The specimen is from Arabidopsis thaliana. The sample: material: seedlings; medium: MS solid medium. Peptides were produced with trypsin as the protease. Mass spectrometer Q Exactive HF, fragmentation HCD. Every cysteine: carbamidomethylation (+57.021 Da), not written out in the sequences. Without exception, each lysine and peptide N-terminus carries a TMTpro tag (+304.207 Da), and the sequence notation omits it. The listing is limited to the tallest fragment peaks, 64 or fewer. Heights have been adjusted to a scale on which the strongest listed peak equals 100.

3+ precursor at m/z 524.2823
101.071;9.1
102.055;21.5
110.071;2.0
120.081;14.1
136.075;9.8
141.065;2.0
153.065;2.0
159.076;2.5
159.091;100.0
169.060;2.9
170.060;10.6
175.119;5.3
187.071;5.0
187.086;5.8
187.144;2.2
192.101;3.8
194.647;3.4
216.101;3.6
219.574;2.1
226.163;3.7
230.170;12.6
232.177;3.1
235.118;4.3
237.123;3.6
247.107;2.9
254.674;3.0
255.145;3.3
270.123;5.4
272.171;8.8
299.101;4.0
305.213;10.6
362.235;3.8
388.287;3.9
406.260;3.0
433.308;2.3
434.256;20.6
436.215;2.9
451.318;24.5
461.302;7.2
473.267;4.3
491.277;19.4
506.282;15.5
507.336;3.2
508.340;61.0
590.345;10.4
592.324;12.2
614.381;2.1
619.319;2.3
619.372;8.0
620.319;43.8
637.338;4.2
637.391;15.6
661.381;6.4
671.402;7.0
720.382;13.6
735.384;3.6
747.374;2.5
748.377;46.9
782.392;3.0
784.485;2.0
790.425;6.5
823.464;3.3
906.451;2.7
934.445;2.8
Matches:
1. EGEQWEGK (near certain)
Elemental formula: C57[13C]14H109N13[15N]4O22; Monoisotopic mass: 1569.8284 Da; Precursor mass error: -2.1 ppm; Bond coverage: 6 of 7; Measured neutral mass: 1569.825 Da
Fragment ions:
451.318  y1
226.163  y1^2
508.340  y2
254.674  y2^2
823.464  y4
434.256  b1
491.277  b2
620.319  b3
748.377  b4
433.308  y1-18
619.372  y3-18
473.267  b2-18
406.260  a1
592.324  a3
720.382  a4
159.076  int GE-28
169.060  int GE-18
187.071  int GE
101.071  immonium Q
102.055  immonium E
159.091  immonium W
305.213  tag ion
Probably co-isolated: GVEAEFEPHPR, 3+, precursor 524.61. Ions: y1 175.119, y2 272.171, b2 461.302, y4 506.282, b3 590.345, b4 661.381, y6 782.392, b5 790.425